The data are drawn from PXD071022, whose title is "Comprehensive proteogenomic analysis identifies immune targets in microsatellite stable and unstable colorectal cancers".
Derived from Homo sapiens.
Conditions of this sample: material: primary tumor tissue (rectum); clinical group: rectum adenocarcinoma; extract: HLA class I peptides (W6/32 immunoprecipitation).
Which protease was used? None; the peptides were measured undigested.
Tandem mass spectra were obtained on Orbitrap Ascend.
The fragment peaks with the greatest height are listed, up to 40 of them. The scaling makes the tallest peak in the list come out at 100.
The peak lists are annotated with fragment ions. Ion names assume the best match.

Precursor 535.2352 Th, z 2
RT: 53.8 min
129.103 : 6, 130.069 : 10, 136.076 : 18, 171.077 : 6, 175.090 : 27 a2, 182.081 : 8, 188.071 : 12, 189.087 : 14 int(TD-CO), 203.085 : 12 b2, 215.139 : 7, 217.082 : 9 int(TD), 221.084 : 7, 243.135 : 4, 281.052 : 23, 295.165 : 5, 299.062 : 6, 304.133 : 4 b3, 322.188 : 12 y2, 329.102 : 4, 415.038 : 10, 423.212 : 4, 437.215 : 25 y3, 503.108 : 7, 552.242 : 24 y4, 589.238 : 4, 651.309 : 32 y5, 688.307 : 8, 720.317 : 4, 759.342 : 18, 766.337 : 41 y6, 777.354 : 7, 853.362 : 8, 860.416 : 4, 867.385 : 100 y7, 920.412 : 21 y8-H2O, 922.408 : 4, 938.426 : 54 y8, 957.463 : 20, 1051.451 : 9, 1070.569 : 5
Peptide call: MATDVDDRF
Probability: 99%
Modifications: none | Elemental formula: C44H68N12O17S | Monoisotopic mass: 1068.4546 Da | From protein: Aspartyl/asparaginyl beta-hydroxylase (ASPH, Q12797) | Location: 188-196 | Taxon: Homo sapiens